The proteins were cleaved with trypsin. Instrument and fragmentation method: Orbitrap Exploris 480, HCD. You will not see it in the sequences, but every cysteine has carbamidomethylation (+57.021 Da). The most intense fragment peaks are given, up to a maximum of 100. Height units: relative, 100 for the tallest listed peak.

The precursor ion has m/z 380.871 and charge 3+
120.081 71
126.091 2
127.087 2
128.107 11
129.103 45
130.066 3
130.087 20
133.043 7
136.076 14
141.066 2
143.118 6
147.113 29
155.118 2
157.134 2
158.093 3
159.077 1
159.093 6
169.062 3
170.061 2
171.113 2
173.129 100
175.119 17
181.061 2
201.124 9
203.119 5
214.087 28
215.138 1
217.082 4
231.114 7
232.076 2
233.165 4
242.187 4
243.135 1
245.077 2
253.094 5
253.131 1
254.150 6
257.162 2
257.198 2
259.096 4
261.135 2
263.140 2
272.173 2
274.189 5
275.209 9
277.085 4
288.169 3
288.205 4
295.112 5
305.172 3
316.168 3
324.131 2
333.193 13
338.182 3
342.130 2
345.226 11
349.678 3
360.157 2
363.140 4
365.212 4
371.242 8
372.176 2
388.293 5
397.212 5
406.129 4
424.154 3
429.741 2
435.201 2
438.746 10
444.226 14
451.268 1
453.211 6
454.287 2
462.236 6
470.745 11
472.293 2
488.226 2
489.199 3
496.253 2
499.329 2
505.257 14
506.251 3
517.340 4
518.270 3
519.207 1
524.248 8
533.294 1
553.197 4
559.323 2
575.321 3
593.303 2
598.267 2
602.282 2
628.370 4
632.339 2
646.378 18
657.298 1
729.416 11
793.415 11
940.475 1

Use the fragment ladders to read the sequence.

With a charge of 3+, the precursor at m/z 380.871 amounts to 1139.591 Da as a neutral molecule.

Beginning at water plus a proton (19.018), read the y ions from the C-terminus:
y1 147.113: +128.095 = K
y2 275.209: +128.096 = K
y3 388.293: +113.084 = L/I
y4 517.340: +129.047 = E
y5 646.378: +129.038 = E
y6 793.415: +147.037 = M(+15.99)
y7 940.475: +147.060 = F
MH+ exceeds the last y ion by 200.12, corresponding to perhaps L/I + S, or T + V (order unknown)

These singly charged ions give only part of the sequence: <gap 200.12>FM(+15.99)EELKK. Read L as L or I.

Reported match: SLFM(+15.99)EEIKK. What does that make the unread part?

200.12 Da is SL, whose residues add up to 200.116.
Calculated mass 1139.590 Da; observed 1139.591 Da.

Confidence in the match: 0.99
Ions assigned: [(120.081, "F immonium"), (129.103, "y1-18"), (130.087, "y1-17"), (147.113, "y1"), (173.129, "a2"), (201.124, "b2"), (215.138, "internal-EI-28"), (242.187, "internal-IK"), (243.135, "internal-EI"), (257.198, "y2-18"), (259.096, "internal-EE"), (275.209, "y2"), (277.085, "internal-M(+15.99)E"), (295.112, "internal-FM(+15.99)"), (365.212, "y6-64^2+"), (372.176, "internal-EEI"), (388.293, "y3"), (397.212, "y6^2+"), (406.129, "internal-M(+15.99)EE"), (424.154, "internal-FM(+15.99)E"), (438.746, "y7-64^2+"), (462.236, "y7-17^2+"), (470.745, "y7^2+"), (499.329, "y4-18"), (517.340, "y4"), (553.197, "internal-FM(+15.99)EE"), (628.370, "y5-18"), (646.378, "y5"), (729.416, "y6-64"), (793.415, "y6"), (940.475, "y7")]
Probably co-isolated: SLHDALCAVR [z=3] - y1 175.119, y2 274.189, b3 338.182, y3 345.226, b4 453.211, y4 505.257, b5 524.248